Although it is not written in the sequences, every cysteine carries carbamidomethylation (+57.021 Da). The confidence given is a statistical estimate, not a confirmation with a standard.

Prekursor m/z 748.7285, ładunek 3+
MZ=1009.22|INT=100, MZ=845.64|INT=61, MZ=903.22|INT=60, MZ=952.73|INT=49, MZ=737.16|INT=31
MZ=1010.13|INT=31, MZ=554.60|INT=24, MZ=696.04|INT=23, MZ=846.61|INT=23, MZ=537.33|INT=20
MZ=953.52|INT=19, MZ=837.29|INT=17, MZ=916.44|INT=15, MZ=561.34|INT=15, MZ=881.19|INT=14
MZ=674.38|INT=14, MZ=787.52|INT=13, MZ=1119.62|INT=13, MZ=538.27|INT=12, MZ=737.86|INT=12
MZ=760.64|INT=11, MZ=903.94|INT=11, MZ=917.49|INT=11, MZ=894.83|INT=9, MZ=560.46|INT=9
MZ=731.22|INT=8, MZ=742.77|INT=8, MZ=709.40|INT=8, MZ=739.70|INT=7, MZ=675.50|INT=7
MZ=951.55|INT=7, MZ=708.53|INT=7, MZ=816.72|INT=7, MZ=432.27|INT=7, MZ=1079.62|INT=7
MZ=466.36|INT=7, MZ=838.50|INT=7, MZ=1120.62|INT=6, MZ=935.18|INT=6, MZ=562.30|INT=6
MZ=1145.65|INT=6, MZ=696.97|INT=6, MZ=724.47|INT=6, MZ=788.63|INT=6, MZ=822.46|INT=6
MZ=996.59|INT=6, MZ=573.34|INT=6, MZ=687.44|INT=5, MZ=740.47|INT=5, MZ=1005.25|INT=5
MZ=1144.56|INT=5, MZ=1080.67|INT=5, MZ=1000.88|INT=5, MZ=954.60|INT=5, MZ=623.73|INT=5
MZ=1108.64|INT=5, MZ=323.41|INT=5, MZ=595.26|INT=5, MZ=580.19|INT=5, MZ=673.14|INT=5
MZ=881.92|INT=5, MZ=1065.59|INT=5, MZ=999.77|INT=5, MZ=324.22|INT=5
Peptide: QVIVDWLRDPANELEFTAK 99%
Molecular formula: C102H158N26O31; Theoretical neutral mass: 2243.1586 Da; Precursor error: +2.2 ppm; Cleavages seen: 9 of 18; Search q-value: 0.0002; Precursor neutral mass: 2243.164 Da
Assigned peaks:
  537.33 b5-H2O
  554.60 b9-H2O(2+) or b9-NH3(2+)
  560.46 y10(2+)
  595.26 y5
  696.04 y12(2+)
  837.29 y7
  845.64 y14(2+)
  903.22 y15(2+)
  951.55 y8
  952.73 y16(2+)
  1009.22 y17(2+)
  1119.62 y10
  1120.62 y10 isotope

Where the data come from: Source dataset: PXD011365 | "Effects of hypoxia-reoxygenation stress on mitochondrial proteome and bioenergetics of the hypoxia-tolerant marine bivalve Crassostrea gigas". Origin (species): Magallana gigas. Sample conditions: material: gill mitochondria; extract: phosphoprotein-enriched mitochondrial proteins. The protein sample was treated with trypsin for digestion. Fragment m/z values are accurate only to about 0.5.